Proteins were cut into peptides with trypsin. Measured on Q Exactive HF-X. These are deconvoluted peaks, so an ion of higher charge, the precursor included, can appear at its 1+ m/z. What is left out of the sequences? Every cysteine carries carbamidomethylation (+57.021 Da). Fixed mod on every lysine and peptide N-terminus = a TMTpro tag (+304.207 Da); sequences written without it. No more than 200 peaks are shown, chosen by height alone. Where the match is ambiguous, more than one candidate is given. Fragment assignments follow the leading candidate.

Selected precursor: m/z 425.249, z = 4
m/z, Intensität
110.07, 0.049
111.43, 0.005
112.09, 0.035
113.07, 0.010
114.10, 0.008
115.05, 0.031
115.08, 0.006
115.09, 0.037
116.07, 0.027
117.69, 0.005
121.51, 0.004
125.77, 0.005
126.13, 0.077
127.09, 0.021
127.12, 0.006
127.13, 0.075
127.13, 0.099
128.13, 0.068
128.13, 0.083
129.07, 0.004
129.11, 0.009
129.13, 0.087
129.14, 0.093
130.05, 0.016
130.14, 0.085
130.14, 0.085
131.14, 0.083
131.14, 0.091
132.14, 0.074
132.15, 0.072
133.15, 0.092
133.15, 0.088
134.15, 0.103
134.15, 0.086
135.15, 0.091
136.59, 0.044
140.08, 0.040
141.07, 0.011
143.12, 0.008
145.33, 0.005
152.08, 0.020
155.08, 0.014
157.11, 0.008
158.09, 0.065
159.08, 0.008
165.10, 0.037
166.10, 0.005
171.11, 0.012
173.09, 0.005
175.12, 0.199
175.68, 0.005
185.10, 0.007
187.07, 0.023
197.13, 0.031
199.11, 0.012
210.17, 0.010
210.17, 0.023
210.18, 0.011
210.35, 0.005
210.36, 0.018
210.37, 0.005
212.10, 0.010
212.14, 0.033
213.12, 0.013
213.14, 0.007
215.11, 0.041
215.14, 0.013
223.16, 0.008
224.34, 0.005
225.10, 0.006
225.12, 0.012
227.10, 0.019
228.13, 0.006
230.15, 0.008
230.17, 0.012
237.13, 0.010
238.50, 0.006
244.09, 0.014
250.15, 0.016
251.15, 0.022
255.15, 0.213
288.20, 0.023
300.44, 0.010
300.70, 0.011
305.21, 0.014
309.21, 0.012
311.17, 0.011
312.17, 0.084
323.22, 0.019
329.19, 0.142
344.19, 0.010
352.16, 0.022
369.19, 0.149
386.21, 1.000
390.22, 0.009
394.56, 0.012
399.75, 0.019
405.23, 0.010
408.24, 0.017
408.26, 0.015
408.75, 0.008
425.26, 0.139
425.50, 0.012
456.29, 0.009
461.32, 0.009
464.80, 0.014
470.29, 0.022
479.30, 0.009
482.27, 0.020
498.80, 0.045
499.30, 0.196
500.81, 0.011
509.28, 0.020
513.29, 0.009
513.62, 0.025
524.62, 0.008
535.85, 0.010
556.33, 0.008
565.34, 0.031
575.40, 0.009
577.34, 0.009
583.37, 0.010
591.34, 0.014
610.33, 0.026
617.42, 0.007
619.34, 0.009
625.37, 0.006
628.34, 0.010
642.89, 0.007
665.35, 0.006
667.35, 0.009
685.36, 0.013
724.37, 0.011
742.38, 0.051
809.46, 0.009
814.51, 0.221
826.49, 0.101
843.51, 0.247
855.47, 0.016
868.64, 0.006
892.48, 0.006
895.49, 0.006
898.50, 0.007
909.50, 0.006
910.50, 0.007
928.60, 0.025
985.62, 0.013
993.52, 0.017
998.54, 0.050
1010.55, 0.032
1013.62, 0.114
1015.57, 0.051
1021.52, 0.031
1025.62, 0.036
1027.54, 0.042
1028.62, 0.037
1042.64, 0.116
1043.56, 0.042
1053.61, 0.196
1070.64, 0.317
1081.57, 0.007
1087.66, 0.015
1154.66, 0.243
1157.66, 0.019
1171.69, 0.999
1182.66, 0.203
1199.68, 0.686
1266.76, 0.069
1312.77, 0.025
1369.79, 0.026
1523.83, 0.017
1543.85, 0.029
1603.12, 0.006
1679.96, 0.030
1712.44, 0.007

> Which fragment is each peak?
- 112.09: imm(R-NH3)
- 115.05: GG internal
- 126.13: tag reporter
- 127.09: GP-CO internal
- 127.12: tag reporter
- 127.13: tag reporter
- 127.13: tag reporter
- 128.13: tag reporter
- 128.13: tag reporter
- 129.11: imm(R)
- 129.13: tag reporter
- 129.14: tag reporter
- 130.14: tag reporter
- 130.14: tag reporter
- 131.14: tag reporter
- 131.14: tag reporter
- 132.14: tag reporter
- 132.15: tag reporter
- 133.15: tag reporter
- 133.15: tag reporter
- 134.15: tag reporter
- 134.15: tag reporter
- 135.15: tag reporter
- 136.59: y2++
- 143.12: IG-CO internal
- 155.08: GP internal
- 157.11: y1-H2O
- 158.09: y1-NH3
- 159.08: GE-CO internal
- 165.10: y3++
- 171.11: IG internal
- 175.12: y1
- 187.07: GE internal
- 199.11: PE-CO internal
- 212.10: GGP internal
- 227.10: PE internal
- 228.13: IGG internal
- 244.09: GGE internal
- 250.15: y5++
- 255.15: y2-NH3
- 300.70: b2-NH3++
- 305.21: whole tag
- 309.21: b2++
- 312.17: y3-NH3
- 329.19: y3
- 369.19: y4-NH3
- 386.21: y4
- 461.32: b1
- 470.29: b5-NH3++
- 482.27: y5-NH3
- 498.80: b6-NH3++
- 499.30: y5
- 591.34: b8-H2O++
- 610.33: y6-H2O
- 617.42: b2
- 619.34: y12++
- 628.34: y6
- 667.35: y7-H2O
- 685.36: y7
- 724.37: y8-H2O
- 742.38: y8
- 826.49: b4-NH3
- 843.51: b4
- 855.47: y9
- 985.62: a6
- 1013.62: b6
- 1042.64: a7
- 1053.61: b7-NH3
- 1070.64: b7
- 1081.57: y11
- 1171.69: a8
- 1182.66: b8-NH3
- 1199.68: b8
- 1312.77: b9
- 1369.79: b10

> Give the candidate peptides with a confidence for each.
RRPEIGGELGGPR (almost certain, 99%)